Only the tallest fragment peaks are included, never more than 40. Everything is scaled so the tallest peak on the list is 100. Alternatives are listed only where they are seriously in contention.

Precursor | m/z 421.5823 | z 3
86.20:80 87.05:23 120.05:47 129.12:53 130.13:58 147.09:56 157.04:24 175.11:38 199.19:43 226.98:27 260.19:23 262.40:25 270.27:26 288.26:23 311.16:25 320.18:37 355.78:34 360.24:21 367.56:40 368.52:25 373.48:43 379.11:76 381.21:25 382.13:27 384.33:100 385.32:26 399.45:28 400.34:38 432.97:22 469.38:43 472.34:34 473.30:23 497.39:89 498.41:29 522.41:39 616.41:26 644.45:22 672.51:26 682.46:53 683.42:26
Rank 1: RLNLM[Oxidation]M[Oxidation]VIIK, confident
Mass error: +0.0 ppm
Backbone bonds with an ion: 7 of 9
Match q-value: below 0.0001
From protein: Uncharacterized protein (TGME49_266630, A0A125YLZ6)
Neutral mass: 1261.725 Da
Fragment ions:
147.09: y1
260.19: y2
373.48: y3
472.34: y4
270.27: b2
384.33: b3
644.45: b5
129.12: a1 or y1-H2O
497.39: b4 or y8^2
86.20: imm L/I
385.32: b3 iso1

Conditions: The sample was sourced from Toxoplasma gondii. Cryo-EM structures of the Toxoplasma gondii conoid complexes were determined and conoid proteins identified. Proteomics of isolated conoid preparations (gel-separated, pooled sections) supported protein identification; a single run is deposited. Enzyme used for proteolysis: trypsin. The data come from Orbitrap Eclipse. MS2 resolution: low (0.5 m/z tolerance).